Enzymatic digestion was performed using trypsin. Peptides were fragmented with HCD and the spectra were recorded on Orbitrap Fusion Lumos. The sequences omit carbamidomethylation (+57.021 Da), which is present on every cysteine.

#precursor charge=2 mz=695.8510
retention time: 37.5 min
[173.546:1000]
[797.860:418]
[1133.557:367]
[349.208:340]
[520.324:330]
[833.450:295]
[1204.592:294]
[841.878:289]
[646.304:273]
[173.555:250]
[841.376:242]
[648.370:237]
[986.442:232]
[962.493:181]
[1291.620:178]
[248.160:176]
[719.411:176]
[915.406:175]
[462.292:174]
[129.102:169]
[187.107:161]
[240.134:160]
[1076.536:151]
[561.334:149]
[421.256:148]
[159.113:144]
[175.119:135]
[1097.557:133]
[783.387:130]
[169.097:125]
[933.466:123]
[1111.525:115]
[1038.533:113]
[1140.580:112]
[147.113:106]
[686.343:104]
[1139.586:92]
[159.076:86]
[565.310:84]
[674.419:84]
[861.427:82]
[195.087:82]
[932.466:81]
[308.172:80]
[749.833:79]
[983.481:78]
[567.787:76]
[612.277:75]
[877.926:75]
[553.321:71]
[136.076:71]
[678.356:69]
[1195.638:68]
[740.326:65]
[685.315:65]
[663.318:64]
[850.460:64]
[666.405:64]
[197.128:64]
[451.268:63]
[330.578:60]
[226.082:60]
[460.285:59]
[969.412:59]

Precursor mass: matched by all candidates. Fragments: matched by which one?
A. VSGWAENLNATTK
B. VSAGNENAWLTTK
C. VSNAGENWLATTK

Select B (VSAGNENAWLTTK). b and y ions matched: 6 for A, 13 for B and 9 for C.

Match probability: 99%
Ion assignments:
147.11: y1
248.16: y2
349.21: y3
462.29: y4
648.37: y5
719.41: y6
833.45: y7
962.49: y8
1076.54: y9
1133.56: y10
1204.59: y11
1291.62: y12
187.11: b2
129.10: y1-H2O
169.10: b2-H2O
240.13: b3-H2O
159.11: a2
Likely co-fragmented peptide: HGLLVPNNTTDQELQHIR/3 at m/z 695.70, with y1 175.12, b2 195.09, b3 308.17, b4 421.26, b5 520.32, y4 553.32, y5 666.41, y8 1038.53, y9 1139.59